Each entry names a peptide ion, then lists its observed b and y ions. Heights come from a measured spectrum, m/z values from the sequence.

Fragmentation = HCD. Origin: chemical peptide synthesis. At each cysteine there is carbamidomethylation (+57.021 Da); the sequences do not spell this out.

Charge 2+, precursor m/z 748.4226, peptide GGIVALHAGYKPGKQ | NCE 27
147.076[21] [y1+] 228.134[18] [b3+] 275.171[7] [y2+]
327.203[14] [b4+] 332.193[3] [y3+] 398.240[43] [b5+]
429.246[73] [y4+] 493.264[25] [y9++] 511.324[21] [b6+]
549.806[16] [y10++] 585.325[22] [y11++] 634.859[24] [y12++]
648.383[41] [b7+] 675.388[100] [b14++] 691.401[9] [y13++]
719.420[40] [b8+] 720.404[16] [y6+] 776.441[7] [b9+]
777.425[48] [y7+] 848.462[57] [y8+] 939.505[19] [b10+]
985.521[77] [y9+] 1067.600[50] [b11+] 1098.605[25] [y10+]
1169.643[21] [y11+] 1268.711[5] [y12+]

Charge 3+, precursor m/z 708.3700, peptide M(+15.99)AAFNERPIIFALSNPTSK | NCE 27
147.113[25] [y1+] 219.080[70] [b2+] 234.145[12] [y2+]
290.117[42] [b3+] 432.245[24] [y4+] 467.216[9] [b8++]
482.759[8] [y9++] 523.758[31] [b9++] 546.288[14] [y5+]
580.300[35] [b10++] 633.320[31] [y6+] 653.834[28] [b11++]
689.353[36] [b12++] 722.420[13] [y13++] 746.404[43] [y7+]
817.441[54] [y8+] 843.962[40] [y15++] 846.432[15] [b15++]
917.497[100] [y16++] 933.425[12] [b8+] 953.015[89] [y17++]
964.510[46] [y9+] 988.534[32] [y18++]

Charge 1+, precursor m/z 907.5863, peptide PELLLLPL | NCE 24
227.103[2] [b2+] 229.155[3] [y2+] 340.187[10] [b3+]
342.239[4] [y3+] 453.271[14] [b4+] 455.323[1] [y4+]
566.355[48] [b5+] 568.407[1] [y5+] 679.439[100] [b6+]
681.491[2] [y6+] 776.492[16] [b7+]

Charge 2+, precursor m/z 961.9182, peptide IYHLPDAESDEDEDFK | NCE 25
147.113[1] [y1+] 294.181[9] [y2+] 414.214[52] [b3+]
527.298[43] [b4+] 538.251[3] [y4+] 653.278[1] [y5+]
739.377[1] [b6+] 782.320[1] [y6+] 815.331[2] [b14++]
823.844[35] [y14++] 905.376[8] [y15++] 939.457[2] [b8+]
984.379[2] [y8+] 1113.422[2] [y9+] 1184.459[6] [y10+]
1299.486[1] [y11+] 1385.586[2] [b12+] 1396.539[100] [y12+]
1509.623[13] [y13+] 1629.655[6] [b14+] 1646.682[2] [y14+]
1776.724[3] [b15+]

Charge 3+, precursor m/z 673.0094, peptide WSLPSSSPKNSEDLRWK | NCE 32
147.113[1] [y1+] 274.119[22] [b2+] 301.692[1] [y4++]
333.192[3] [y2+] 359.206[1] [y5++] 387.203[2] [b3+]
467.243[1] [y7++] 484.255[1] [b4+] 489.293[2] [y3+]
524.265[2] [y8++] 571.287[1] [b5+] 588.312[1] [y9++]
602.377[25] [y4+] 636.838[13] [y10++] 650.812[1] [b12++]
680.354[6] [y11++] 717.404[4] [y5+] 723.870[8] [y12++]
767.386[16] [y13++] 815.913[100] [y14++] 842.918[1] [b15++]
846.447[2] [y6+] 872.455[15] [y15++] 915.971[13] [y16++]
933.479[4] [y7+] 935.958[1] [b16++] 1047.522[6] [y8+]
1175.617[1] [y9+] 1272.670[8] [y10+] 1359.702[1] [y11+]
1446.734[1] [y12+] 1533.766[1] [y13+] 1630.818[1] [y14+]